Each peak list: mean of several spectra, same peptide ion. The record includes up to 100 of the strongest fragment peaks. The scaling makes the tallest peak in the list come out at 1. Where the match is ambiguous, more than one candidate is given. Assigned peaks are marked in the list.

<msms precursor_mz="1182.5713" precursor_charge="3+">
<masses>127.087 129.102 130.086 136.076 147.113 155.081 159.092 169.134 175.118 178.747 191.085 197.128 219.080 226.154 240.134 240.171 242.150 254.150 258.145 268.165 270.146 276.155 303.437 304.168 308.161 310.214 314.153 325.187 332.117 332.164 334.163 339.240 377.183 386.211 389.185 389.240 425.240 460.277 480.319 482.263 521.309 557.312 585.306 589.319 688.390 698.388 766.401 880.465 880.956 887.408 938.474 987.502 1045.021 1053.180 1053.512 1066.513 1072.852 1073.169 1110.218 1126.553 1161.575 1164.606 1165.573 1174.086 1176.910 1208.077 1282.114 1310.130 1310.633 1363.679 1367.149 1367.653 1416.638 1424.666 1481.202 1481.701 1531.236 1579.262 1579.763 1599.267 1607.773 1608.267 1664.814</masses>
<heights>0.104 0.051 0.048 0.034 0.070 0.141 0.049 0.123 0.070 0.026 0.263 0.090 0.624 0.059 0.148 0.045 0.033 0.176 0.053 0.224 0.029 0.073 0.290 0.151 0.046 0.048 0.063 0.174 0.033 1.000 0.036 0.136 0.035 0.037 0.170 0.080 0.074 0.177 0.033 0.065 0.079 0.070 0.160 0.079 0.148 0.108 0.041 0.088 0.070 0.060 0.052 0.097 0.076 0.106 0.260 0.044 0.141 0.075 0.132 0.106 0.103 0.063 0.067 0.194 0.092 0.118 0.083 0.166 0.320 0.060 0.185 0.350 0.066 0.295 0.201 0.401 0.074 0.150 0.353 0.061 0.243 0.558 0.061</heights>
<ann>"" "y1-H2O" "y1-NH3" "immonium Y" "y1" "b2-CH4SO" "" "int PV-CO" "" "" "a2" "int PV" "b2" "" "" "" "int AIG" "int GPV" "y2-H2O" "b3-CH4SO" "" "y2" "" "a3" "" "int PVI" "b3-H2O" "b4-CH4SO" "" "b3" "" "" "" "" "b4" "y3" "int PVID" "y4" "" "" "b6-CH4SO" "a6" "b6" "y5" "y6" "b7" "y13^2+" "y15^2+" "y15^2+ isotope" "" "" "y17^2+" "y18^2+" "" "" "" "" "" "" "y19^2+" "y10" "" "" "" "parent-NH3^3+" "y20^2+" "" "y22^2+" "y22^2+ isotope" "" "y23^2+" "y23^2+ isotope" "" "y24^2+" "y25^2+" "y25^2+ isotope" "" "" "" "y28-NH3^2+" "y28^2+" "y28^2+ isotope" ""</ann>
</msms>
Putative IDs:
1. M[Oxidation]AIGPVIDNGFYYDVDLDRTLTQEDVEALEK, probability 99%
Chemical formula: C156H241N37O55S; Bonds covered: 20 of 30; Taxon: Escherichia coli

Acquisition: The sample derives from Escherichia coli. Fragmentation technique: HCD.